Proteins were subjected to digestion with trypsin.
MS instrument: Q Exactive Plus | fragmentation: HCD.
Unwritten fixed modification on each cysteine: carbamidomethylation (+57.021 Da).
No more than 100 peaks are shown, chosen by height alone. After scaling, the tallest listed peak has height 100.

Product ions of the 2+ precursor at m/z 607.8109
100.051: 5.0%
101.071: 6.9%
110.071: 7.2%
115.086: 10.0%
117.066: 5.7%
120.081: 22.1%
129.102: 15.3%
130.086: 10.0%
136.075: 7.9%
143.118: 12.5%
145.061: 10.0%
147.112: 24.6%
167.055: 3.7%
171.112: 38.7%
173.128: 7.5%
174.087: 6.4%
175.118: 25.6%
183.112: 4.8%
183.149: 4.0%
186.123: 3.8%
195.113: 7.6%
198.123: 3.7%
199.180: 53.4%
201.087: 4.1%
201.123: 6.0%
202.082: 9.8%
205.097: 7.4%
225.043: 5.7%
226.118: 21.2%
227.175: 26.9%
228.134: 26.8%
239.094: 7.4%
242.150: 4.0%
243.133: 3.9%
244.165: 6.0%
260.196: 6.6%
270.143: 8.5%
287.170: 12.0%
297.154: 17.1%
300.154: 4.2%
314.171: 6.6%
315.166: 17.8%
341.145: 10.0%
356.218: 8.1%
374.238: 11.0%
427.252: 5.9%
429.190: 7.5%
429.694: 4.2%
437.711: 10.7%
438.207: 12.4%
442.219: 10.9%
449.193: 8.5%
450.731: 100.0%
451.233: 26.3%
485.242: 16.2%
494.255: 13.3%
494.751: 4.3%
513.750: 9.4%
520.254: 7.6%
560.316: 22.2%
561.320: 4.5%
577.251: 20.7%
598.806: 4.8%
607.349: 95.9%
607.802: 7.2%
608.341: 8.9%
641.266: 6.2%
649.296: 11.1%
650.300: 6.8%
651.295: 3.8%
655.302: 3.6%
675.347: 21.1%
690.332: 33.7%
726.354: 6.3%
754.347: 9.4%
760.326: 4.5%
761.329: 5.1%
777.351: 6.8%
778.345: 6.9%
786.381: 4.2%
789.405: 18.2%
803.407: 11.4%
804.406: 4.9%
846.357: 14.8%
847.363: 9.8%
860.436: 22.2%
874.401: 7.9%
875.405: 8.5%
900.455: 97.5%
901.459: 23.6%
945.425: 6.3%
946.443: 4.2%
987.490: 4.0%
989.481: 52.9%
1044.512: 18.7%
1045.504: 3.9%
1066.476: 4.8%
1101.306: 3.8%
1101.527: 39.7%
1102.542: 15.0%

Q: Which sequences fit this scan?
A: LGGSPQDWNIK (confident, 99%)

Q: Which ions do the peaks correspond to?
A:
- y7^2+, 450.731
- y7, 900.455
- y10, 1101.527
- b2, 171.112
- b3, 228.134
- y7^2+ M+1, 451.233
- y1, 147.112
- y7 M+1, 901.459
- y4, 560.316
- internal-PQ, 226.118
- y5, 675.347
- y9, 1044.512
- b4, 315.166
- b4-H2O, 297.154
- y8-H2O^2+, 485.242
- y1-H2O, 129.102
- a2, 143.118
- a4, 287.170
- y6, 803.407
- y3, 374.238
- y7-NH3^2+, 442.219
- internal-GS, 145.061
- internal-PQD, 341.145
- y1-NH3, 130.086
- internal-GGS, 202.082
- y9-H2O^2+, 513.750
- internal-PQDWNI, 754.347
- Q immonium, 101.071
- y2, 260.196
- internal-PQDWN, 641.266
- internal-GS-CO, 117.066
- y6 M+1, 804.406
- p-H2O^2+, 598.806
- y4 M+1, 561.320
- y6-NH3, 786.381
- y8, 987.490
- internal-PQ-CO, 198.123
- b7, 655.302
Likely co-fragmented peptide: LIEAVLQNCR, charge 2, m/z 608.33; its peaks: y1 175.118, b2 227.175, b3 356.218, b4 427.252, y3 449.193, y4 577.251, y5 690.332, y6 789.405, y7 860.436, y8 989.481